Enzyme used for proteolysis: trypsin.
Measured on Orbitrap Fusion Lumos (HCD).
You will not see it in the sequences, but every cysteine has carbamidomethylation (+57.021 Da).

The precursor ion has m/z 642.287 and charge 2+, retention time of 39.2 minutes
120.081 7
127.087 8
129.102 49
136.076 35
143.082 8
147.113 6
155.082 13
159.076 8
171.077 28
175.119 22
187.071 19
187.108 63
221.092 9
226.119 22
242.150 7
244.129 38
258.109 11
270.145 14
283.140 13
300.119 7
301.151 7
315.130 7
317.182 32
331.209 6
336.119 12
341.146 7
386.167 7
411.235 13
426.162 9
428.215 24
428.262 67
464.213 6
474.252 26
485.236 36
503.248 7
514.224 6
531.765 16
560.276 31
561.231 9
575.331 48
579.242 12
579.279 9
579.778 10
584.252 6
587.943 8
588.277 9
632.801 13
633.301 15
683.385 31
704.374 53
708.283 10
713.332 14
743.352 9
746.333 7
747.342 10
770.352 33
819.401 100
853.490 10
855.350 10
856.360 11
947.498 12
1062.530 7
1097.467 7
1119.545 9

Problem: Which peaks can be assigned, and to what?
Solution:
187.108,y2 +PA
244.129,y3 +G
428.215,y5 +PS
485.236,y6 +G
713.332,y8 +PM
770.352,y9 +G
187.071,b2 +GE
258.109,b3 +A
315.130,b4 +G
386.167,b5 +A
514.224,b6 +Q
856.360,b10
1097.467,b13 +PSG
226.119,y3-H2O
159.076,a2
283.140,int(QGP)

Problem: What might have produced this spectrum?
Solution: GEAGAQGPMGPSGPA
Conf.: near certain, 99%